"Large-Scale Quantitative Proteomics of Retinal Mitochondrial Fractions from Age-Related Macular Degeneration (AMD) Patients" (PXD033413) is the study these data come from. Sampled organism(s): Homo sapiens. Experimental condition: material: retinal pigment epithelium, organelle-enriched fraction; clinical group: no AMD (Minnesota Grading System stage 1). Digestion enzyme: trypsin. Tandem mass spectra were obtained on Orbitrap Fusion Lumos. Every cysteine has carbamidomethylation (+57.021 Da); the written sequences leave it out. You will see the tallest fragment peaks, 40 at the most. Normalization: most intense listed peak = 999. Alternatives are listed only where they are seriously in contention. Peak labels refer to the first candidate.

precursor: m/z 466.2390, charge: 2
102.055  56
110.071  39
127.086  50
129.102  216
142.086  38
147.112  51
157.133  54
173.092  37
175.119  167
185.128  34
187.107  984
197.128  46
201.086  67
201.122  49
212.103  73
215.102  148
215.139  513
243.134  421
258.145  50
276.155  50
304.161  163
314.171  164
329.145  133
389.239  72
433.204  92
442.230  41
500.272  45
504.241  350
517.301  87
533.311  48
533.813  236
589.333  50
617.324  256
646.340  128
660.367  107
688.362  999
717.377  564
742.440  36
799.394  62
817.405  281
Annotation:
147.112,y1
276.155,y2
389.239,y3
517.301,y4
646.340,y5
717.377,y6
215.102,b2
129.102,y1-H2O
500.272,y4-NH3
187.107,a2
258.145,a3
329.145,internal-AEQ
442.230,internal-AEQL
102.055,imm E
Possible identities:
1) DVAEQLEK (confident)
Theoretical neutral mass: 930.4658 Da; Precursor error: -2.6 ppm; Bond coverage: 6 of 7; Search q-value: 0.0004; Taxon: Homo sapiens
Looks chimeric with: LEALAEER, 2+, precursor 465.75. Ions: y1 175.119, b2 243.134, y2 304.161, b3 314.171, y3 433.204, y4 504.241, y5 617.324, y6 688.362, y7 817.405